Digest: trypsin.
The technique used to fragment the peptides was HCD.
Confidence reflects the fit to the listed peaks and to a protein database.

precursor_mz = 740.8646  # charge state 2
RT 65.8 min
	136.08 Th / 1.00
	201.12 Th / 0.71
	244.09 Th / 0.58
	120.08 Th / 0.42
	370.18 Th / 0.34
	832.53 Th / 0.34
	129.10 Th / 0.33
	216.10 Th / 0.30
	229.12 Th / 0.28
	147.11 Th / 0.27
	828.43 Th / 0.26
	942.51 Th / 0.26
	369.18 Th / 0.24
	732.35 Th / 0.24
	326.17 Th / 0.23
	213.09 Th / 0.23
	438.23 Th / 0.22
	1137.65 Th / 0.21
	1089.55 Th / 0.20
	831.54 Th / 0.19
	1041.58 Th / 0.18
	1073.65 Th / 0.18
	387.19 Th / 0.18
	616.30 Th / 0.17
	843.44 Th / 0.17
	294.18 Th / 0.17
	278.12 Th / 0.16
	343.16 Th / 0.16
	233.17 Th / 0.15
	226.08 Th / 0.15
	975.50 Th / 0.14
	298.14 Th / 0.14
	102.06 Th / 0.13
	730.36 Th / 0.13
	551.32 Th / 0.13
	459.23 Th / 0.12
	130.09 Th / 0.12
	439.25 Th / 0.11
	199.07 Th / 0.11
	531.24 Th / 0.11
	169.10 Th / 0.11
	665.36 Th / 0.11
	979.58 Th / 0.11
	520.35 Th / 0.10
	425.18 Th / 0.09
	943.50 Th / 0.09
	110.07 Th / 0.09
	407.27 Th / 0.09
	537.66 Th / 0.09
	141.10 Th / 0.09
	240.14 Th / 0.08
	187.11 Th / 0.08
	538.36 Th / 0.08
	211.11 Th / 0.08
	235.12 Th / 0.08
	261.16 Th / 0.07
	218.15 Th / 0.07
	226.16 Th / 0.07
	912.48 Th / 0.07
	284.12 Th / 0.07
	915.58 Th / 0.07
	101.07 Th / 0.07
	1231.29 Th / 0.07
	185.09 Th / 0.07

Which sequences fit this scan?
DLYNFYNIGYAK
Conf.: 99%

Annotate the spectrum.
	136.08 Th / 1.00 imm(Y)
	201.12 Th / 0.71 a2
	244.09 Th / 0.58 n/a
	120.08 Th / 0.42 imm(F)
	370.18 Th / 0.34 n/a
	832.53 Th / 0.34 n/a
	129.10 Th / 0.33 y1-H2O
	216.10 Th / 0.30 n/a
	229.12 Th / 0.28 b2
	147.11 Th / 0.27 y1
	828.43 Th / 0.26 y7
	942.51 Th / 0.26 n/a
	369.18 Th / 0.24 n/a
	732.35 Th / 0.24 precursor-NH3^2
	326.17 Th / 0.23 n/a
	213.09 Th / 0.23 n/a
	438.23 Th / 0.22 y4
	1137.65 Th / 0.21 n/a
	1089.55 Th / 0.20 y9
	831.54 Th / 0.19 n/a
	1041.58 Th / 0.18 n/a
	1073.65 Th / 0.18 n/a
	387.19 Th / 0.18 n/a
	616.30 Th / 0.17 n/a
	843.44 Th / 0.17 n/a
	294.18 Th / 0.17 n/a
	278.12 Th / 0.16 n/a
	343.16 Th / 0.16 n/a
	233.17 Th / 0.15 n/a
	226.08 Th / 0.15 n/a
	975.50 Th / 0.14 y8
	298.14 Th / 0.14 n/a
	102.06 Th / 0.13 n/a
	730.36 Th / 0.13 n/a
	551.32 Th / 0.13 y5
	459.23 Th / 0.12 n/a
	130.09 Th / 0.12 y1-NH3
	439.25 Th / 0.11 n/a
	199.07 Th / 0.11 n/a
	531.24 Th / 0.11 n/a
	169.10 Th / 0.11 n/a
	665.36 Th / 0.11 y6
	979.58 Th / 0.11 n/a
	520.35 Th / 0.10 n/a
	425.18 Th / 0.09 n/a
	943.50 Th / 0.09 n/a
	110.07 Th / 0.09 n/a
	407.27 Th / 0.09 n/a
	537.66 Th / 0.09 n/a
	141.10 Th / 0.09 n/a
	240.14 Th / 0.08 n/a
	187.11 Th / 0.08 n/a
	538.36 Th / 0.08 n/a
	211.11 Th / 0.08 b2-H2O
	235.12 Th / 0.08 n/a
	261.16 Th / 0.07 n/a
	218.15 Th / 0.07 y2
	226.16 Th / 0.07 n/a
	912.48 Th / 0.07 n/a
	284.12 Th / 0.07 n/a
	915.58 Th / 0.07 n/a
	101.07 Th / 0.07 n/a
	1231.29 Th / 0.07 n/a
	185.09 Th / 0.07 n/a